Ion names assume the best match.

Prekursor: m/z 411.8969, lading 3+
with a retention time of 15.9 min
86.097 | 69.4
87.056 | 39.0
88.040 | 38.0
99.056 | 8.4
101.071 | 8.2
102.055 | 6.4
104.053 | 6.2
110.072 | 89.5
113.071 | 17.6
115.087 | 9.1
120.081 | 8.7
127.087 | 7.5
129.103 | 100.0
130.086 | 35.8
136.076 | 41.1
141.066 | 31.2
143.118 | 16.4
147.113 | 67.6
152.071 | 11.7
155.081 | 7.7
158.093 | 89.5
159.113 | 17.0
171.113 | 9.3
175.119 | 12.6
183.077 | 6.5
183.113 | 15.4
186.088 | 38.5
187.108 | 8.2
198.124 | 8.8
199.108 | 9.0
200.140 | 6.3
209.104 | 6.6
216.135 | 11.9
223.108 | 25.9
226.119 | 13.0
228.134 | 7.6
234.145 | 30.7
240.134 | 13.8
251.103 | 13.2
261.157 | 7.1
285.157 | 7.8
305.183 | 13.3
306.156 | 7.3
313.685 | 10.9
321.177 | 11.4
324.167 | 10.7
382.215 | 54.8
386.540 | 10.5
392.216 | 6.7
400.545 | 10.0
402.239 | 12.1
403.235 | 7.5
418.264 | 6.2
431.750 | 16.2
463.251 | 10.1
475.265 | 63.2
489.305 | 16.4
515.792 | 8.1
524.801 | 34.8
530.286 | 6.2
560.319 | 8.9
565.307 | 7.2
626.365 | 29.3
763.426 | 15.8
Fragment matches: 147.113 is y1 +K | 234.145 is y2 +S | 305.183 is y3 +A | 418.264 is y4 +L | 489.305 is y5 +A | 626.365 is y6 +H | 313.685 is y6++ | 763.426 is y7 +H | 382.215 is y7++ | 431.750 is y8++ +V | 475.265 is y9++ +S | 524.801 is y10++ +V | 560.319 is y11++ +A | 186.088 is b2 +NA | 285.157 is b3 +V | 129.103 is y1-H2O | 130.086 is y1-NH3 | 216.135 is y2-H2O | 515.792 is y10-H2O++ | 87.056 is a1 | 158.093 is a2 | 143.118 is int AV-CO | 159.113 is int VS-CO | 171.113 is int AV | 187.108 is int VS | 209.104 is int HA | 306.156 is int SVH-H2O | 324.167 is int SVH | 86.097 is L/I immonium | 110.072 is H immonium
Candidate peptides:
* NAVSVHHALASK, 99%
Modified residues: none
Formula: C53H88N18O16
Calculated mass: 1232.6626 Da
Error: +5.1 ppm
Matched intensity: 69%
Cleavages seen: 11 of 11
From protein: PH and SEC7 domain-containing protein 3 (Psd3, Q2PFD7)
Protein positions: 833-844
Neutral mass: 1232.669 Da

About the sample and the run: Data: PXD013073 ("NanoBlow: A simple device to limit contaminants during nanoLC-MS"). The material is from Mus musculus. Conditions of this sample: material: brain tryptic digest; dose: 100 ng peptide injected. The digesting enzyme was trypsin. The instrument in this experiment was Q Exactive; ions were fragmented by HCD.